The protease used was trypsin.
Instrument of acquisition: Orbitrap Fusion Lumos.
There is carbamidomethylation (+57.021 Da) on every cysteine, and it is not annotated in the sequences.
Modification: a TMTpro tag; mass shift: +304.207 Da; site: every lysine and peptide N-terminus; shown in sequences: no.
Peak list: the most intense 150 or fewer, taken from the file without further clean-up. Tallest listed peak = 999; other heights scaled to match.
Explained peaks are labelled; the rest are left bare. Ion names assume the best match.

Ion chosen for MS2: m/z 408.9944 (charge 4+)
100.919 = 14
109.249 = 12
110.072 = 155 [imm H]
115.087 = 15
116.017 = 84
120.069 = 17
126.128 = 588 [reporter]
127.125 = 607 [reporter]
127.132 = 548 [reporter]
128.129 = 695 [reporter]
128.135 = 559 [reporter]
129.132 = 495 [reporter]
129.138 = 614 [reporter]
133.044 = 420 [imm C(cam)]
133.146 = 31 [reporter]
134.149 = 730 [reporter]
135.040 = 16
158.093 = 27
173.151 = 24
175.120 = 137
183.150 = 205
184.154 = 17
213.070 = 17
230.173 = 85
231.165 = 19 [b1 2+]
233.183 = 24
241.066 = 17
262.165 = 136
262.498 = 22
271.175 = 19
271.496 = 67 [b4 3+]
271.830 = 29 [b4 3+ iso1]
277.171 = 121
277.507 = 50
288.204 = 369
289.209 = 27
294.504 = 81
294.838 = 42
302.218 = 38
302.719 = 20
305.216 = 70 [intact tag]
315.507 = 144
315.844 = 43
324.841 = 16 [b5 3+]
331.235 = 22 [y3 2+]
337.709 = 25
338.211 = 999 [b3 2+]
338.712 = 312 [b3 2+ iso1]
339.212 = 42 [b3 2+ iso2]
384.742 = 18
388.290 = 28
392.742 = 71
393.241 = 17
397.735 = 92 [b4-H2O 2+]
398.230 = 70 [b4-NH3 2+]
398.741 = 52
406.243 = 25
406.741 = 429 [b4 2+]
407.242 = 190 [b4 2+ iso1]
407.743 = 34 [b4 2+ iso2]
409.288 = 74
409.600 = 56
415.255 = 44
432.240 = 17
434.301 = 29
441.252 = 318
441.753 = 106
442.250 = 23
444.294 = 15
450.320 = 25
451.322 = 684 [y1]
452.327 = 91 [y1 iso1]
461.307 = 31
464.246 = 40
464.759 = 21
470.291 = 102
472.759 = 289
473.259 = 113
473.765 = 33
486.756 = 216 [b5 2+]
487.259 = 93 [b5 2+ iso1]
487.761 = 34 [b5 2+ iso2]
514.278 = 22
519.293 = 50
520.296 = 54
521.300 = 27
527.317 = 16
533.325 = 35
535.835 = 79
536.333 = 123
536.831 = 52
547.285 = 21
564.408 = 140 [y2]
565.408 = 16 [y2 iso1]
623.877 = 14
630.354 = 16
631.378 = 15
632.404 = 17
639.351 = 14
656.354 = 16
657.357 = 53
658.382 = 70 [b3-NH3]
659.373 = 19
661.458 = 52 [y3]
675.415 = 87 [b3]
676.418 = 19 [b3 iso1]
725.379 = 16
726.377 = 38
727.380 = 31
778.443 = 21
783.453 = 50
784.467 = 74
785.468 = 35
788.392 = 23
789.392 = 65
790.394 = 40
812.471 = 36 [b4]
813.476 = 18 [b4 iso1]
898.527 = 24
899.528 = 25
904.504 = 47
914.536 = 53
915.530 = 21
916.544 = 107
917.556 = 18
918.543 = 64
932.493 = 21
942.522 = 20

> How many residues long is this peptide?
Residue count: 8.

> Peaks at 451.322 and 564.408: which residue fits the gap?
Delta = 113.086; match: leucine or isoleucine (L/I) (residue mass 113.084).

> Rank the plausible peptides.
RVDHCPIK
Confidence: secure

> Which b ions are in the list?
b1, b3, b4 and b5.

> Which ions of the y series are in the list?
y1, y2 and y3.

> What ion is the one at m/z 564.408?
The peak at m/z 564.408 comes from y2, that is, the last 2 residues (IK), charge 1+.